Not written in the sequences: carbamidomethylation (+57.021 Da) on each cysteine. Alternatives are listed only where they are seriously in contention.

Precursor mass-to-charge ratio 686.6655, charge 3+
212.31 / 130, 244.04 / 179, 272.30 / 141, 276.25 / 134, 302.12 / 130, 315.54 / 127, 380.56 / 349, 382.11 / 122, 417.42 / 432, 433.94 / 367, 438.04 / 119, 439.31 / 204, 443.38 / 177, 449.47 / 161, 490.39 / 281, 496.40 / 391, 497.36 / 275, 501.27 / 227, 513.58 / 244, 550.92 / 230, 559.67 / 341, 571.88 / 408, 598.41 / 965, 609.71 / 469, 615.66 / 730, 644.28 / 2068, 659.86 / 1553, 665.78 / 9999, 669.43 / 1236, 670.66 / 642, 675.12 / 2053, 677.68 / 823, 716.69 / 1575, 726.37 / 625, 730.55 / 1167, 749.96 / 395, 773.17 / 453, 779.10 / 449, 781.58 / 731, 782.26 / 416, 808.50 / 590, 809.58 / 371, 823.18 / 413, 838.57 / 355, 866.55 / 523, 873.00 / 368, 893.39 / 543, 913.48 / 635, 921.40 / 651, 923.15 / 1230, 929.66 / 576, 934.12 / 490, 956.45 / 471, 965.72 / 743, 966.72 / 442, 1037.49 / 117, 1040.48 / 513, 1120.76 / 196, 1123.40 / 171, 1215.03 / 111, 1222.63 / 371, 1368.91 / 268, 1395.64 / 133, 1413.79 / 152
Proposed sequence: KAQDALPFFM[Oxidation]M[Oxidation]HLGYEK [confident, 99%]
Modifications: oxidation on M10 and oxidation on M11; Molecular formula: C94H140N22O26S2; Protein: Cytoskeleton-associated protein 5 (CKAP5, Q14008); Protein's organism: Homo sapiens; Measured neutral mass: 2056.975 Da; Order not shown by the fragments: A2-D4, A5-F9, M11-G14, Y15-K17
Ions assigned: 439.31 [y3 +YEK]; 893.39 [y7]; 1040.48 [y8 +M[Oxidation]]; 808.50 [y13++]; 965.72 [y16++ +AQD]; 644.28 [y16+++]; 716.69 [y11++ or b12-H2O++]

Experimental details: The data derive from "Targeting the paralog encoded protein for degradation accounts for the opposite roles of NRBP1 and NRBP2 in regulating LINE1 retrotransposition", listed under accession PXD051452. The biological source of the sample is Homo sapiens. CHAPS lysis, anti-NRBP1/2 or IgG immunoprecipitation on Protein G Dynabeads, 4–12% Bis-Tris gel, in-gel trypsin digestion; nanoLC C18 on LTQ Orbitrap XL (TOP5) or Orbitrap Elite (TOP25), data-dependent acquisition. The sample: strain: MCF-7; material: cells; extract: immunoprecipitate, in-gel trypsin digest. Proteins were subjected to digestion with trypsin. Expect fragment mass errors of up to 0.5 m/z.